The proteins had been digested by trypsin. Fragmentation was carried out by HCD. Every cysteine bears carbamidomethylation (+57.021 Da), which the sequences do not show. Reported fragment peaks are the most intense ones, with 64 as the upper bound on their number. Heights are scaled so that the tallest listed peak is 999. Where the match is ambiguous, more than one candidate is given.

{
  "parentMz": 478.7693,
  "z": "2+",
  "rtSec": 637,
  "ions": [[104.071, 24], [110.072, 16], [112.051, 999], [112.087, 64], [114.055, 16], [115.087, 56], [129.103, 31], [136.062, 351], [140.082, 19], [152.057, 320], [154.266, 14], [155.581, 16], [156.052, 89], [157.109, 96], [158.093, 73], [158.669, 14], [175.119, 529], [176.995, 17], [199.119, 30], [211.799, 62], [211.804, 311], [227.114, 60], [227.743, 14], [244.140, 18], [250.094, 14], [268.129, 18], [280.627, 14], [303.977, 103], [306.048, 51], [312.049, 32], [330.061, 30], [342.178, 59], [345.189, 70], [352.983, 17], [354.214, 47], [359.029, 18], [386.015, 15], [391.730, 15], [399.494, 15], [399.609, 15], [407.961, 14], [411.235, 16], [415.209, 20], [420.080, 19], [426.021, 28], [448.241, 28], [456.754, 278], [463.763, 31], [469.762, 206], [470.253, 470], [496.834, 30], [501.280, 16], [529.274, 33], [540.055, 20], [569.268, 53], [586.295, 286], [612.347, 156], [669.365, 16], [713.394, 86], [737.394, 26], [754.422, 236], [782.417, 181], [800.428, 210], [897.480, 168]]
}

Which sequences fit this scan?
RSTPSGPVR
Posterior probability: 99%

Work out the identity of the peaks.
y1+ = 175.119, precursor-NH3++ = 470.253, b6+ = 586.295, a8+ = 754.422, y8+ = 800.428, precursor-H2O++ = 469.762, b8+ = 782.417, y6+ = 612.347, y1-H2O+ = 157.109, y7+ = 713.394, y1-NH3+ = 158.093, b3+ = 345.189, imm R-NH3 = 112.087, b2-NH3+ = 227.114, b7++ = 342.178, b6-NH3+ = 569.268, y3-NH3+ = 354.214, b5+ = 529.274, b2+ = 244.140, a5+ = 501.280, y4-NH3+ = 411.235